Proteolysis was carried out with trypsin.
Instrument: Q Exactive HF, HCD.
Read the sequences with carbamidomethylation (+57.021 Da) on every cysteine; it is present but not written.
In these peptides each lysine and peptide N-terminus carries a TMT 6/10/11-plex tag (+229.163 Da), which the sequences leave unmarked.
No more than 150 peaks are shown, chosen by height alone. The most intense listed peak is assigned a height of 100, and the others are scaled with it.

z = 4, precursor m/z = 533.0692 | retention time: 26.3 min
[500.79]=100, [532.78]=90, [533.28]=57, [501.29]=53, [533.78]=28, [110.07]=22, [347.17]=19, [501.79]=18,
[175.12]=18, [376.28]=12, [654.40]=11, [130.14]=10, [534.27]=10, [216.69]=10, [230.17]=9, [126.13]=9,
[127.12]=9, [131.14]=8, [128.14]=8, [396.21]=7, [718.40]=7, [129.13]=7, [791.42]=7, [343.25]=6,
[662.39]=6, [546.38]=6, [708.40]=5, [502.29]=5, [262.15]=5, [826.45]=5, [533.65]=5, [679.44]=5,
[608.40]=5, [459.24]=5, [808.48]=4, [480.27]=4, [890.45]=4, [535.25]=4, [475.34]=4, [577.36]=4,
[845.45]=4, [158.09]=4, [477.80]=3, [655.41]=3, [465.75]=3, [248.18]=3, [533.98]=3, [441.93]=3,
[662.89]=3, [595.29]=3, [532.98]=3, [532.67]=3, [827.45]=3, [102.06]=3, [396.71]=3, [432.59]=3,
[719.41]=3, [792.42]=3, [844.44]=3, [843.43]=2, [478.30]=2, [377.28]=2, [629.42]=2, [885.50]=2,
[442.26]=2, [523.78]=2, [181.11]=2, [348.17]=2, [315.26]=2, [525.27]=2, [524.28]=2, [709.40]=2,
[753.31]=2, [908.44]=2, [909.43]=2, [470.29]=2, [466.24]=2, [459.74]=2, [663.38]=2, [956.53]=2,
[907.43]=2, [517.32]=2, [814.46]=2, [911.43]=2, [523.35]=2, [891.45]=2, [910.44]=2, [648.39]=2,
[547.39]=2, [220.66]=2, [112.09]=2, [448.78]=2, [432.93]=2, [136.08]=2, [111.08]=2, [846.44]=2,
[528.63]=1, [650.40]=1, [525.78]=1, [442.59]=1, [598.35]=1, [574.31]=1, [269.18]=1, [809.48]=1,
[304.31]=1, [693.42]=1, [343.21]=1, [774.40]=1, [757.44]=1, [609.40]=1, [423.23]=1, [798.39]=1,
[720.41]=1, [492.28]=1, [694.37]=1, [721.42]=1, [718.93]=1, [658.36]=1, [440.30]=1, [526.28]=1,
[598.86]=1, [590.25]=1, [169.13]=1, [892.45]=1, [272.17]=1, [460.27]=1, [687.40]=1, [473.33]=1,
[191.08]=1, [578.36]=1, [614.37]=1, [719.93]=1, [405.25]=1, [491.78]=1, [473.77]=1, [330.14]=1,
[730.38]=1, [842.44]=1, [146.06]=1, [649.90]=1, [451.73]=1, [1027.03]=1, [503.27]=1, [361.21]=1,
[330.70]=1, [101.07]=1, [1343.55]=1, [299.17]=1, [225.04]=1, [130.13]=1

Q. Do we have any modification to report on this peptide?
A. Yes. To report: oxidation on M10.

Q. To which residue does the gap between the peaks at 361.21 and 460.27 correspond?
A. Gap 99.06: valine (V), residue mass 99.07.

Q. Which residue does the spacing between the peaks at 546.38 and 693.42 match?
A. Gap 147.04: methionine (M) with oxidation, residue mass 147.04.

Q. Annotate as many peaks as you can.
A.
mz,ion
376.28,y1
475.34,y2
546.38,y3
693.42,y4
361.21,b1
460.27,b2
299.17,b3^2
477.80,b4^2
598.35,b7^2
662.39,b8^2
441.93,b8^3
718.93,b9^2
528.63,b10^3
629.42,y4-CH4SO
517.32,b5-H2O^2
101.07,Q immonium
110.07,H immonium
230.17,intact tag
126.13,reporter
127.12,reporter
128.14,reporter
129.13,reporter
130.13,reporter
130.14,reporter
131.14,reporter
111.08,H immonium isotope
377.28,y1 isotope
442.26,b8^3 isotope
442.59,b8^3 2nd isotope
478.30,b4^2 isotope
547.39,y3 isotope
662.89,b8^2 isotope
663.38,b8^2 2nd isotope

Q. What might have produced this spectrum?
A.
- MVHKPSGQIM[Oxidation]AVK [0.99]
Probably co-isolated: LPPAAEPVDHAPR (3+), giving y1 175.12, y2 272.17, y3 343.21, y4 480.27, y5 595.29, b4 608.40, b5 679.44, y7 791.42, b6 808.48